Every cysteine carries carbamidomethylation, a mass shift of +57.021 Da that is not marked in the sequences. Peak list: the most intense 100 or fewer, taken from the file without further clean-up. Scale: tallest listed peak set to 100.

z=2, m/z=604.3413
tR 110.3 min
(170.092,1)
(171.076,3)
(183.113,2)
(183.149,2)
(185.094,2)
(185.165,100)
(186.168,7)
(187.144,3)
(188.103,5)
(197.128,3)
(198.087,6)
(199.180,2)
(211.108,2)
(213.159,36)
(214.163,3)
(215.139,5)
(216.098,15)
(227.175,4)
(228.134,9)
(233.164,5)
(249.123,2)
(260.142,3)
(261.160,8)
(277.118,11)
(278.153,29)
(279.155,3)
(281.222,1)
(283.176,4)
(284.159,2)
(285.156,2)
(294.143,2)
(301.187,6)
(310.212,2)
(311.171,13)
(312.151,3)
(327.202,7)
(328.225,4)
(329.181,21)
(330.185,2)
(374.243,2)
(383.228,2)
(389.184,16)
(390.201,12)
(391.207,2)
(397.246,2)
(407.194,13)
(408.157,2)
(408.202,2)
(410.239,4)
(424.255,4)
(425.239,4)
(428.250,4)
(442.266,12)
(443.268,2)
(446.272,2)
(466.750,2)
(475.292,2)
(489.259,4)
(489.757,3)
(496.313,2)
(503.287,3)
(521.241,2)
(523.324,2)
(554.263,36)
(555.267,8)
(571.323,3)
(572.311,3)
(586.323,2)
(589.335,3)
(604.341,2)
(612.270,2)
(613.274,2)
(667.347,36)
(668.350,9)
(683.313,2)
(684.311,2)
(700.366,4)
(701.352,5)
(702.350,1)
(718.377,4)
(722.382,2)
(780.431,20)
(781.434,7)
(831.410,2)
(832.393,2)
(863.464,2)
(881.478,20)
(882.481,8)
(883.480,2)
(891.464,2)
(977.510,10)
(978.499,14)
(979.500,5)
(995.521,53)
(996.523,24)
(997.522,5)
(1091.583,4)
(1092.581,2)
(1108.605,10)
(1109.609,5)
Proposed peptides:
1) VLNTLLFEMK 99%
Mods: none
Calculated monoisotopic mass: 1206.6682 Da
Bonds covered: 8 of 9
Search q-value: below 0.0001
Protein's organism: Ruegeria pomeroyi
Observed mass: 1206.668 Da
Stretches of unproven order: M9-K10
Annotated peaks:
mz,ion
185.165,a2
186.168,a2 isotope
187.144,int(TL-CO)
188.103,int(NT-CO)
197.128,int(TL-H2O)
198.087,int(NT-H2O)
199.180,int(LL-CO)
213.159,b2
214.163,b2 isotope
215.139,int(TL)
216.098,int(NT)
227.175,int(LL)
228.134,int(LN)
233.164,int(LF-CO)
249.123,int(FE-CO)
260.142,y2-H2O
261.160,int(LF)
277.118,int(FE)
278.153,y2
279.155,y2 isotope
310.212,int(TLL-H2O)
311.171,int(LNT-H2O)
327.202,b3
328.225,int(TLL)
329.181,int(LNT)
330.185,int(LNT) isotope
374.243,int(LLF)
389.184,y3-H2O
390.201,int(LFE)
391.207,int(LFE) isotope
407.194,y3
408.157,int(FEM)
410.239,b4-H2O
428.250,b4
442.266,int(LNTL)
443.268,int(LNTL) isotope
475.292,int(TLLF)
489.259,y8-H2O²⁺
489.757,y8-H2O²⁺ isotope
503.287,int(LLFE)
521.241,int(LFEM)
523.324,b5-H2O
554.263,y4
555.267,y4 isotope
604.341,precursor²⁺
667.347,y5
668.350,y5 isotope
780.431,y6
781.434,y6 isotope
863.464,y7-H2O
881.478,y7
882.481,y7 isotope
883.480,y7 2nd isotope
977.510,y8-H2O
978.499,y8-NH3
979.500,y8-NH3 isotope
995.521,y8
996.523,y8 isotope
997.522,y8 2nd isotope
1091.583,y9-NH3
1092.581,y9-NH3 isotope
1108.605,y9
1109.609,y9 isotope

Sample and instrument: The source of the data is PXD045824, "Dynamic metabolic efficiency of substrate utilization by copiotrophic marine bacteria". Species listed for the study: Alteromonas macleodii and Ruegeria pomeroyi DSS-3. The sample: strain: DSS-3; material: cells; medium: acetate. Digestion was done with trypsin. Source instrument: Orbitrap Fusion.